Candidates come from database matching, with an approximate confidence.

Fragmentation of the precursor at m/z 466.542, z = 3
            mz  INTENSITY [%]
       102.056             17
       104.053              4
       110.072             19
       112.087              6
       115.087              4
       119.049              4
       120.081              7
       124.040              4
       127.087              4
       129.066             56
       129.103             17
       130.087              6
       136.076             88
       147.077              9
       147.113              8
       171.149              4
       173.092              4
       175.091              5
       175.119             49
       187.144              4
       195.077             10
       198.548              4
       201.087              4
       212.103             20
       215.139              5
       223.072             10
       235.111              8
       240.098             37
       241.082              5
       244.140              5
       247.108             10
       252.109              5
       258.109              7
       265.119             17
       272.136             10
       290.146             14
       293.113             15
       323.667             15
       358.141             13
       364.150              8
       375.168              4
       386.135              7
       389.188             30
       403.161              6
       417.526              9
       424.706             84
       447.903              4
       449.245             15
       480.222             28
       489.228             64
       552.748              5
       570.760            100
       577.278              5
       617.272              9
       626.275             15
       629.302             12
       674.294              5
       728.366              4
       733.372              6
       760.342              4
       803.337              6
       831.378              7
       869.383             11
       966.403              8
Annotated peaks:
y1: 175.12
y2: 290.15
y5++: 323.67
y6++: 389.19
y7++: 424.71
y8++: 489.23
y9++: 570.76
b2: 258.11
y2-H2O: 272.14
y5-NH3: 629.30
y6-NH3: 760.34
y7-NH3: 831.38
y8-H2O++: 480.22
y10-NH3++: 626.28
b2-H2O: 240.10
b2-NH3: 241.08
b3-H2O: 403.16
a1: 102.06
internal EA-CO: 173.09
internal EA: 201.09
internal YE-CO: 265.12
internal YE: 293.11
internal YEA: 364.15
immonium M: 104.05
immonium R-NH3: 112.09
immonium Y: 136.08
Rank 1: EQYEAMAERN[Deamidated]R
Reliability: 0.99
Modified residues: deamidation on N10
Molecular formula: C56H88N18O22S
Calculated monoisotopic mass: 1396.6041 Da
Bond coverage: 7 of 10
Observed mass: 1396.604 Da

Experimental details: This one is from Homo sapiens. The sample: material: saliva; clinical group: healthy; fraction: 2. Cleaved with trypsin. For these spectra the fragmentation method was HCD.